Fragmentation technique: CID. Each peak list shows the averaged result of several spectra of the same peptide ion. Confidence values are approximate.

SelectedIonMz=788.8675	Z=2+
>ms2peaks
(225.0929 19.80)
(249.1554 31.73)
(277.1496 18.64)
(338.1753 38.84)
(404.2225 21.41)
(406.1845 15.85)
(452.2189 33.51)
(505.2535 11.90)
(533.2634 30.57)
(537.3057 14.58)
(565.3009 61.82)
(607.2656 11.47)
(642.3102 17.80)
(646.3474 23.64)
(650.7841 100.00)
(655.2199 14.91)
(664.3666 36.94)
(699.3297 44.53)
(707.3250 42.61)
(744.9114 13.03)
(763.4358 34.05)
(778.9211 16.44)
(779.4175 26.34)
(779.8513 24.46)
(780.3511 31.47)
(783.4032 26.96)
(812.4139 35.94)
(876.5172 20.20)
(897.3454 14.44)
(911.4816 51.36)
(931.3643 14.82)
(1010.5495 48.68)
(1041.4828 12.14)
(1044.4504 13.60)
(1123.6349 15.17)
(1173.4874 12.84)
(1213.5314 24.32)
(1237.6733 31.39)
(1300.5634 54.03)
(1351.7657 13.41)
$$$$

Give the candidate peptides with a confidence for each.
{"YLSGDEEHIEWAK": "99%"}

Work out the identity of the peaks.
y3 = 404.2225; y4 = 533.2634; y5 = 646.3474; y6 = 783.4032; y8 = 1041.4828; y10 = 1213.5314; y10++ = 607.2656; y11 = 1300.5634; y11++ = 650.7841; y12++ = 707.3250; b2 = 277.1496; b8 = 931.3643; b9 = 1044.4504; b10 = 1173.4874; a2 = 249.1554; prec-H2O++ = 779.8513; prec-H2O++ M+1 = 780.3511

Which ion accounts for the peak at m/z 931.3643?
The peak at m/z 931.3643 is the ion b8, which here means the first 8 residues (YLSGDEEH), charge 1+.

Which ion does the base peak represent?
Peak m/z 650.7841 -> y11++: the last 11 residues (SGDEEHIEWAK), charge 2+.

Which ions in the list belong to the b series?
b2, b8, b9 and b10.